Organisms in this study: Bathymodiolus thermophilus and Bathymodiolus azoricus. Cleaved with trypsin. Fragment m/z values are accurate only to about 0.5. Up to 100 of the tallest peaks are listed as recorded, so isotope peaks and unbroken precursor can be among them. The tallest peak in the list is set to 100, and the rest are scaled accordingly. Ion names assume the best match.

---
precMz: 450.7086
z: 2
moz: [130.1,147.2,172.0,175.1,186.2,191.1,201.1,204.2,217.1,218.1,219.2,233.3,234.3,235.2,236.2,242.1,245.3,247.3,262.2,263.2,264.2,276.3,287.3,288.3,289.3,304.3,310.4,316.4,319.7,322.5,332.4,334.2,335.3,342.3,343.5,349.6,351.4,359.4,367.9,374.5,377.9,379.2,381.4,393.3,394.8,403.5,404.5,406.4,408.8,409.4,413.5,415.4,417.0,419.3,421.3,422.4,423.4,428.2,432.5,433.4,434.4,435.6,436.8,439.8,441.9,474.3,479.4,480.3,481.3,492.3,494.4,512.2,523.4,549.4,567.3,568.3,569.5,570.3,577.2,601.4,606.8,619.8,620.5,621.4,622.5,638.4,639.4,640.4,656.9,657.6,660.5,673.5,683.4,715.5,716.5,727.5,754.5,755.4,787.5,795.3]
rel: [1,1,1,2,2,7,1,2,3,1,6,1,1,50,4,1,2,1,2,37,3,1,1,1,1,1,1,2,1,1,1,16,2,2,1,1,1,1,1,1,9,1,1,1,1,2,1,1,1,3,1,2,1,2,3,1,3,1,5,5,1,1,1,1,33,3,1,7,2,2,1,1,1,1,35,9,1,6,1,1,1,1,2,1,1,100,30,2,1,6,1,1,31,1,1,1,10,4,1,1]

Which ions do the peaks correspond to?
262.2 y2 +DK, 480.3 y4 +AF, 567.3 y5 +S, 638.4 y6 +A, 263.2 b2 +DF, 334.2 b3 +A, 421.3 b4 +S, 754.5 b7 +AFD, 474.3 b5-18, 235.2 a2, 441.9 p-18^2, 481.3 y4 isotope, 568.3 y5 isotope, 755.4 b7 isotope

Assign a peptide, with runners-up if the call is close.
1. DFASAFDK [confident, 99%]